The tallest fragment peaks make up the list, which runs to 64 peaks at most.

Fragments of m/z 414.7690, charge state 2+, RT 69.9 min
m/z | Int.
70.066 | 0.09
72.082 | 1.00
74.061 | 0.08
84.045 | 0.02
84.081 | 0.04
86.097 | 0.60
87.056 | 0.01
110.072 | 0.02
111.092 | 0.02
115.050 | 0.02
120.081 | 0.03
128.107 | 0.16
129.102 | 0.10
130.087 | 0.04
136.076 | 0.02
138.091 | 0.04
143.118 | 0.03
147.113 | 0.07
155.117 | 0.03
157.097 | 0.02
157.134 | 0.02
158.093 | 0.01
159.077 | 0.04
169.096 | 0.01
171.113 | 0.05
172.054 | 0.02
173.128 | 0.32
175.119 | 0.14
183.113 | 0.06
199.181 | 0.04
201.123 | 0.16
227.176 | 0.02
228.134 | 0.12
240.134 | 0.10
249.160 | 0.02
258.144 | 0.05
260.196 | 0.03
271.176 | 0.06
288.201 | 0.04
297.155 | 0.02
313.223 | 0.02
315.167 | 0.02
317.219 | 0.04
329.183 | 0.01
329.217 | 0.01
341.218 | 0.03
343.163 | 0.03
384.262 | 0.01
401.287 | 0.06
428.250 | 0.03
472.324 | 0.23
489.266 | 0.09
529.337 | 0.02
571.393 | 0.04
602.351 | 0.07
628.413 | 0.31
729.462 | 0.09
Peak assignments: imm V (72.08); imm T (74.06); imm L/I (86.10); internal GV-CO (129.10); internal VA-CO (143.12); internal GV (157.10); y1-NH3+ (158.09); internal TG (159.08); internal VA (171.11); a2+ (173.13); y1+ (175.12); b2-H2O+ (183.11); internal IL-CO (199.18); b2+ (201.12); internal IL (227.18); b3-H2O+ (240.13); b3+ (258.14); y2-NH3+ (271.18); y2+ (288.20); internal TGVA (329.18); y3-NH3+ (384.26); y3+ (401.29); b5+ (428.25); y4+ (472.32); y5+ (571.39); y6+ (628.41); y7+ (729.46)
Proposed peptides: {"VTGVAILR": "99%"}
Elemental formula: C37H69N11O10; Calculated monoisotopic mass: 827.5229 Da; Mass error: +0.7 ppm; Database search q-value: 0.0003; Order not shown by the fragments: none
Probable co-eluting peptide: GGLLGDGIK (2+), giving b2+ (115.05); y1+ (147.11); b3+ (228.13); y2+ (260.20); y3+ (317.22); b4+ (341.22); y5+ (489.27); y6+ (602.35)

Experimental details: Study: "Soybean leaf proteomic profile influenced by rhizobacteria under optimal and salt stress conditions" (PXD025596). Source species: Glycine max. The sample: material: leaf; setting: growth chamber, vermiculite; time: 28 days after planting. The peptides result from digestion with trypsin. The spectra were recorded on Q Exactive HF.